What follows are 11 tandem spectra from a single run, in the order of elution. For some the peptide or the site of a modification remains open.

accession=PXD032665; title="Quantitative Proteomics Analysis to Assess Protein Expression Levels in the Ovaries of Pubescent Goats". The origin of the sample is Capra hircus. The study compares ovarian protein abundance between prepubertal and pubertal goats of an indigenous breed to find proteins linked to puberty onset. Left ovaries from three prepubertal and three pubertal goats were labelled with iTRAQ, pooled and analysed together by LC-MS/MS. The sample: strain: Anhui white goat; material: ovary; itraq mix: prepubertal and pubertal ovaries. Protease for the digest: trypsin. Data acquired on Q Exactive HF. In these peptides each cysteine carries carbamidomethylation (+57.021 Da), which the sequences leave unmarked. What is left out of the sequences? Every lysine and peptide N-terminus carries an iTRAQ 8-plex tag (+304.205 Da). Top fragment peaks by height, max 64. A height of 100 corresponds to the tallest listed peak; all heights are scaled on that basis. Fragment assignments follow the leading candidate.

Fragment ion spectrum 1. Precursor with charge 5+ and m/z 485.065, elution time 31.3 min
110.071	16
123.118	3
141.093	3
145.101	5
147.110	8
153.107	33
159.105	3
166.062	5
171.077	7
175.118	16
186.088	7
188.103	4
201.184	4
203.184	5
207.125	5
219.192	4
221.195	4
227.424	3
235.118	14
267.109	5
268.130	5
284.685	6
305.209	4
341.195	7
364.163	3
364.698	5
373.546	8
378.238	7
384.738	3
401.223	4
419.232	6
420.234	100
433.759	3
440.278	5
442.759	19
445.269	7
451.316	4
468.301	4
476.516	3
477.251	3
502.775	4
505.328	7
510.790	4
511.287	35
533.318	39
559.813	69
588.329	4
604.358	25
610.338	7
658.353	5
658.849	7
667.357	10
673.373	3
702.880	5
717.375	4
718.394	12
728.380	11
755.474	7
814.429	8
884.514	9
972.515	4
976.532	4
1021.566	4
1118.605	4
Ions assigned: nothing assigned
Likeliest peptide: no reliable match
Precursor neutral mass: 2420.289 Da

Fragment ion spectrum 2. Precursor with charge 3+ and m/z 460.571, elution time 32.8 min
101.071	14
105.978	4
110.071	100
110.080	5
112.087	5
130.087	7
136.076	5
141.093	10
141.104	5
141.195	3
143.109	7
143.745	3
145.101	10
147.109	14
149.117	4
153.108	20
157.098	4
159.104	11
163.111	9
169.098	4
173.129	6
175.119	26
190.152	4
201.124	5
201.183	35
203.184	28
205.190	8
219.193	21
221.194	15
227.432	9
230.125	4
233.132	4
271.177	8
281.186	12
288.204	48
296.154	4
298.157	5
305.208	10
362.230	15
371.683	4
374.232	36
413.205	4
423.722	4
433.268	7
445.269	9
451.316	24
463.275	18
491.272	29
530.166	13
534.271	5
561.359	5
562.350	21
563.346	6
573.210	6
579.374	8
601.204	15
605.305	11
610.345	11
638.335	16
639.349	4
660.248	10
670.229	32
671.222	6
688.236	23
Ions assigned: 175.119 y(1); 288.204 y(2); 534.271 y(4); 605.305 y(5); 371.683 y(6)(2+); 362.230 b(1); 491.272 b(2); 638.335 b(3); 423.722 b(5)(2+); 271.177 y(2)-NH3; 463.275 a(2); 610.345 a(3); 110.071 imm H; 112.087 imm R-NH3; 305.208 tag ion
Likeliest peptide: GEFHAMDIR
Posterior probability: 90%
Other candidates: n/a
Bonds covered: 7 of 8
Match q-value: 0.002
Precursor neutral mass: 1378.691 Da

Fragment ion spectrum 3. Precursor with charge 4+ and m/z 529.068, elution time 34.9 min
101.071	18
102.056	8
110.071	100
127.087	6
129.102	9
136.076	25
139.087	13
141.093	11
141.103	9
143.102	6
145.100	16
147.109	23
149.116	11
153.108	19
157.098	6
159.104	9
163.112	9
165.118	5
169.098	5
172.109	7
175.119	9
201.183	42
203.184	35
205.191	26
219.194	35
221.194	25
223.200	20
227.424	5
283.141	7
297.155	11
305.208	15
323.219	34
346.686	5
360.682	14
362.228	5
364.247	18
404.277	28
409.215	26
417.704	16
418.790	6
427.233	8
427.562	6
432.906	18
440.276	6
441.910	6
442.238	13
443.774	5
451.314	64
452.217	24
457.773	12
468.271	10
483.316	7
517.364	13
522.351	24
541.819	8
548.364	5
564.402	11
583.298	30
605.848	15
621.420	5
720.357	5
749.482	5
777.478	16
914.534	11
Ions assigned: 451.314 y(1); 522.351 y(2); 621.420 y(3); 749.482 y(4); 404.277 b(1); 517.364 b(2); 777.478 b(4); 914.534 b(5); 457.773 b(5)(2+); 541.819 b(7)(2+); 605.848 b(8)(2+); 443.774 y(6)-NH3(2+); 283.141 int QPG; 297.155 int PAQ; 101.071 imm Q; 110.071 imm H; 136.076 imm Y
Likeliest peptide: VLPYHPAQPGQVAK
Posterior probability: 90%
Other candidates: n/a
Bonds covered: 10 of 13
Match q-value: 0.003
From protein: Hexosyltransferase (CHPF, A0A452E9P2)
Precursor neutral mass: 2112.243 Da

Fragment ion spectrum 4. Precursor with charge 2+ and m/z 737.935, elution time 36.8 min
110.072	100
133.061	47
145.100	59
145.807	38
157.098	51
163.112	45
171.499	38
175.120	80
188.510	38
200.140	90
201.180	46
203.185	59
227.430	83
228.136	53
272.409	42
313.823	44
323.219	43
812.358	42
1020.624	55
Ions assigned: nothing assigned
Likeliest peptide: no peptide assigned
Precursor neutral mass: 1473.855 Da

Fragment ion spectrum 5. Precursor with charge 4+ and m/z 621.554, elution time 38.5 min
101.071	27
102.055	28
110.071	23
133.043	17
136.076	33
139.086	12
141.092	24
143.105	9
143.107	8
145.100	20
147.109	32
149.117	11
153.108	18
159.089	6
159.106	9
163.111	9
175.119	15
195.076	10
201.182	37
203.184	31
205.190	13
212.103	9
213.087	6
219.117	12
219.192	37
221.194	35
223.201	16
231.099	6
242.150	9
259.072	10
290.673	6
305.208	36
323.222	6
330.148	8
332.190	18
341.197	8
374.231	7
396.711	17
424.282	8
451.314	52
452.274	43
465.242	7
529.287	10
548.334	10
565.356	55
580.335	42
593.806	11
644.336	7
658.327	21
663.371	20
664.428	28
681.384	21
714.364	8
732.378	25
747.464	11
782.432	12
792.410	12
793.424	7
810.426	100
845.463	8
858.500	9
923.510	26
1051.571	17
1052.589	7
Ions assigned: 175.119 y(1); 732.378 y(6); 845.463 y(7); 465.242 b(1); 529.287 b(3)(2+); 593.806 b(4)(2+); 658.327 b(5)(2+); 714.364 y(6)-H2O; 102.055 imm E; 133.043 imm C(cam); 136.076 imm Y; 159.089 imm W
Likeliest peptide: CCKEEYCIGTWNVR
Posterior probability: 90%
Other candidates: n/a
Bonds covered: 7 of 13
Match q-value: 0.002
From protein: p97Bcnt protein (p97bcnt, B6F238)
Precursor neutral mass: 2482.187 Da
Probably mixed in: FQTEIQM[Oxidation]VNK (3+, m/z 621.34): 451.314 y(1); 565.356 y(2); 580.335 b(2); 664.428 y(3); 681.384 b(3); 810.426 b(4); 923.510 b(5); 1051.571 b(6)

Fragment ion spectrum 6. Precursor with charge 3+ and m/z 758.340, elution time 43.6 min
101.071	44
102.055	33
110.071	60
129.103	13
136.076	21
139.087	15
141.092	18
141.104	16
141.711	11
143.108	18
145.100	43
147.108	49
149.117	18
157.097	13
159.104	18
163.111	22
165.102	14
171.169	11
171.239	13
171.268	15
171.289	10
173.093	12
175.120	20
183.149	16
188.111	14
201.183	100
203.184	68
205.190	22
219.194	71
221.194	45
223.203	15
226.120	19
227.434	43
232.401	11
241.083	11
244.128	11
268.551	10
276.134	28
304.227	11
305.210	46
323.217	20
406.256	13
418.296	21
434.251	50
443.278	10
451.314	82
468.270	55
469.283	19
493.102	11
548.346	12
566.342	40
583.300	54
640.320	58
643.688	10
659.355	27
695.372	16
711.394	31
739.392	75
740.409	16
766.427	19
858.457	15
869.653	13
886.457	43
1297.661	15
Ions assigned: nothing assigned
Likeliest peptide: no peptide assigned
Precursor neutral mass: 2271.998 Da

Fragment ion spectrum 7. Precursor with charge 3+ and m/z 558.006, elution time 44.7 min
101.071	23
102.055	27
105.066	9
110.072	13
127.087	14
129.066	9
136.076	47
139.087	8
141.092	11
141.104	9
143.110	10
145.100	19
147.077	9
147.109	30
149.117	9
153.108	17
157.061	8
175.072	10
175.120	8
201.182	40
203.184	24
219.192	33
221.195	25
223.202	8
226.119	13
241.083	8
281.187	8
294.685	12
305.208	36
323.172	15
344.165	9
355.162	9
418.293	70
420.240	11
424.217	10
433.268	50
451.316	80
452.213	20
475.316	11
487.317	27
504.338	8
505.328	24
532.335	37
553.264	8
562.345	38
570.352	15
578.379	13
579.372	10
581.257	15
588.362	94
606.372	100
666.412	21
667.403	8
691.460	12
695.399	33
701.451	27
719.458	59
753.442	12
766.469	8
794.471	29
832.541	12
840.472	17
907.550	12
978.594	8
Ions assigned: 451.316 y(1); 579.372 y(2); 666.412 y(3); 753.442 y(4); 840.472 y(5); 418.293 b(1); 505.328 b(2); 606.372 b(3); 719.458 b(4); 832.541 b(5); 562.345 y(2)-NH3; 487.317 b(2)-H2O; 588.362 b(3)-H2O; 701.451 b(4)-H2O; 578.379 a(3); 691.460 a(4); 147.077 int SS-CO; 157.061 int SS-H2O; 175.072 int SS; 101.071 imm Q
Likeliest peptide: LSTILSSSQK
Posterior probability: 99%
Other candidates: n/a
Bonds covered: 9 of 9
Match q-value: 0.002
Precursor neutral mass: 1670.996 Da

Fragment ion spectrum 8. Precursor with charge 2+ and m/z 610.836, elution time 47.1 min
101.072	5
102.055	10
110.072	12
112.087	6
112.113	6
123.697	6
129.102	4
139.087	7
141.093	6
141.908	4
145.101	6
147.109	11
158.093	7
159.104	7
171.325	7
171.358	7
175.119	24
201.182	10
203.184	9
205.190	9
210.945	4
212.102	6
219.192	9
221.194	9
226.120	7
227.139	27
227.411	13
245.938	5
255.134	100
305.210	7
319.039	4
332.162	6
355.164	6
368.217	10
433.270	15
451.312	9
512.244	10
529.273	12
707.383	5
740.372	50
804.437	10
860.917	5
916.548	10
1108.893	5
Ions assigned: nothing assigned
Likeliest peptide: unknown
Precursor neutral mass: 1219.657 Da

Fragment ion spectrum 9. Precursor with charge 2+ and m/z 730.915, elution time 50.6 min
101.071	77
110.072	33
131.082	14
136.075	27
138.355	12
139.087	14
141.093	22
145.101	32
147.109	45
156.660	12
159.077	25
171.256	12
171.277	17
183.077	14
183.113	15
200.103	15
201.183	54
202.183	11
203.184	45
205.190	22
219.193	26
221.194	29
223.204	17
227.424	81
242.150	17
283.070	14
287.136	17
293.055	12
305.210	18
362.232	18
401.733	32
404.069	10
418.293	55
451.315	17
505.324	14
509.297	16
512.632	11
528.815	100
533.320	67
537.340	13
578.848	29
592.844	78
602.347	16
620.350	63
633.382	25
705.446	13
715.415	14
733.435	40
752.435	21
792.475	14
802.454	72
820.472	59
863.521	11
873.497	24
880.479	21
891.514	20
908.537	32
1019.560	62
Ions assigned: nothing assigned
Likeliest peptide: no peptide assigned
Precursor neutral mass: 1459.815 Da

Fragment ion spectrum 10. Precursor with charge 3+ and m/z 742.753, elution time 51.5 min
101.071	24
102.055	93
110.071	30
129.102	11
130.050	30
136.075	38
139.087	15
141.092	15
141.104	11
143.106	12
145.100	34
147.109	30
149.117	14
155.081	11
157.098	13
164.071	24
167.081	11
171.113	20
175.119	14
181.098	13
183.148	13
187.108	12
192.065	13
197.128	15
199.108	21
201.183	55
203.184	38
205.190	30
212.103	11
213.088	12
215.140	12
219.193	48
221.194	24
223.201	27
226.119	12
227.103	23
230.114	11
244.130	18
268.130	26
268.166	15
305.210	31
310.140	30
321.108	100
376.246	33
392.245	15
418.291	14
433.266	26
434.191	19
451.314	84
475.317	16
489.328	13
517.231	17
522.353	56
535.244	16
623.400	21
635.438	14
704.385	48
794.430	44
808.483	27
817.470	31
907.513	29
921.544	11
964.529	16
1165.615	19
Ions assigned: 451.314 y(1); 522.353 y(2); 635.438 y(3); 433.266 b(1); 704.385 b(4); 817.470 b(5); 964.529 b(6); 1165.615 b(8); 101.071 imm Q; 102.055 imm E; 305.210 tag ion
Likeliest peptide: QVGDIFSNPETVLAK
Posterior probability: 90%
Other candidates: n/a
Bonds covered: 8 of 14
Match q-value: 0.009
Precursor neutral mass: 2225.237 Da

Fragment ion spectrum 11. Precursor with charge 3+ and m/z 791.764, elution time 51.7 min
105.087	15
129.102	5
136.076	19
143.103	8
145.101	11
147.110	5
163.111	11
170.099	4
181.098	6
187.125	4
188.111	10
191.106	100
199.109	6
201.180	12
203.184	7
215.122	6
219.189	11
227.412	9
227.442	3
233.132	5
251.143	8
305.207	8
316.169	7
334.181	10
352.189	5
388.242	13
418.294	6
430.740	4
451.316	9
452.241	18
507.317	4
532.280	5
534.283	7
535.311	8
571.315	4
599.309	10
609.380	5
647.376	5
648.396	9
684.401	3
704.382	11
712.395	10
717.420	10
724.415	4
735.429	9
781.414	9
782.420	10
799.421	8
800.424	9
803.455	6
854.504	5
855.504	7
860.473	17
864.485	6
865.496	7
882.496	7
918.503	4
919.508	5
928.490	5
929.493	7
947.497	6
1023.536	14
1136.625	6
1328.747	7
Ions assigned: nothing assigned
Likeliest peptide: no confident match
Precursor neutral mass: 2372.270 Da
Several fragments fit a peptide of similar m/z: NDLGVGYLLIGDNDSAK (3+, m/z 791.43): 451.316 y(1); 534.283 b(2); 724.415 y(4); 803.455 b(5); 860.473 b(6); 1023.536 b(7); 1136.625 b(8)